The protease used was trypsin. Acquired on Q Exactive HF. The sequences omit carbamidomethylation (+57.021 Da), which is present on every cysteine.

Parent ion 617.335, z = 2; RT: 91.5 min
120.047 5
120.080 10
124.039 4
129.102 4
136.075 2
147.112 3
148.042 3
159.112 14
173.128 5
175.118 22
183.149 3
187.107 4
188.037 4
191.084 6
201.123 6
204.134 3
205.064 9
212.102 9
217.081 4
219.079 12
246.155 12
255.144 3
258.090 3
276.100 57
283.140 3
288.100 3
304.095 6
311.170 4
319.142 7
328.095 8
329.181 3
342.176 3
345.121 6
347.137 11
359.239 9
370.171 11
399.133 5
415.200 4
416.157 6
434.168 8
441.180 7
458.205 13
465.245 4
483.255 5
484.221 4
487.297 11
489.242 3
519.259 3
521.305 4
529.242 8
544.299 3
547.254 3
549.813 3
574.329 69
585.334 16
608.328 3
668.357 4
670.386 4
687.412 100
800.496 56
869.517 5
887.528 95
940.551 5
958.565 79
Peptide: AGM(ox)ASILSQLAR - firm
Molecular formula: C51H92N16O17S; Monoisotopic mass: 1232.6547 Da; Intensity explained: 82%; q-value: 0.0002; Order not fixed by the main ion series: A1-M3
Annotated peaks: 175.118 y1, 246.155 y2, 359.239 y3, 487.297 y4, 574.329 y5, 687.412 y6, 800.496 y7, 887.528 y8, 958.565 y9, 276.100 b3, 347.137 b4, 434.168 b5, 547.254 b6, 670.386 y6-NH3, 869.517 y8-H2O, 940.551 y9-H2O, 544.299 y10-H2O 2+, 212.102 b3-CH4SO, 258.090 b3-H2O, 283.140 b4-CH4SO, 370.171 b5-CH4SO, 416.157 b5-H2O, 483.255 b6-CH4SO, 529.242 b6-H2O, 319.142 a4, 519.259 a6, 585.334 precursor-CH4SO 2+, 608.328 precursor-H2O 2+, 173.128 int. SI-CO, 191.084 int. M(ox)A-CO, 201.123 int. SI, 205.064 int. GM(ox), 219.079 int. M(ox)A, 311.170 int. LSQ-H2O, 329.181 int. LSQ